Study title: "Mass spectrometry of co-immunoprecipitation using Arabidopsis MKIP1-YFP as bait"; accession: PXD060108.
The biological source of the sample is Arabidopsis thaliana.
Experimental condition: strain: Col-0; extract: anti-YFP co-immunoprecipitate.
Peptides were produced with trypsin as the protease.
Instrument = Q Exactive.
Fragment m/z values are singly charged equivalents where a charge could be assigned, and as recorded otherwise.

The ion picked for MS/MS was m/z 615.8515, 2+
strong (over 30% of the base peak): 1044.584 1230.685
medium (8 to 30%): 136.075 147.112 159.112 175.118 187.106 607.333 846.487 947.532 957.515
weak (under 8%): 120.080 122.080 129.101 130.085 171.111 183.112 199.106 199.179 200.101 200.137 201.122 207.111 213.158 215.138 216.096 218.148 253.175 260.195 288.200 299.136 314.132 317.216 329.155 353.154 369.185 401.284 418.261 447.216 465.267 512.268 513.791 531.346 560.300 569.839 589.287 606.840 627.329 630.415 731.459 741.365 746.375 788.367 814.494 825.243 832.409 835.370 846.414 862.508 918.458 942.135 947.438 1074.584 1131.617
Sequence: VSPTDTVLTVAK - 99%
Chemical formula: C54H95N13O19
Precursor error: +1.4 ppm
Explained intensity: 76%
Order taken from the database: none
Annotated peaks:
- y1, 147.112
- y2, 218.148
- y3, 317.216
- y4, 418.261
- y5, 531.346
- y6, 630.415
- y7, 731.459
- y8, 846.487
- y9, 947.532
- y10, 1044.584
- y11, 1131.617
- b2, 187.106
- y1-H2O, 129.101
- y1-NH3, 130.085
- y2-H2O, 200.137
- y2-NH3, 201.122
- y9-H2O^2, 465.267
- y10-H2O^2, 513.791
- a2, 159.112
- precursor-H2O^2, 606.840
- precursor-NH3^2, 607.333
- precursor, 1230.685
- internal VA, 171.111
- internal PT, 199.106
- internal VL, 213.158
- internal LT, 215.138
- internal PTD, 314.132
- internal PTDTVL, 627.329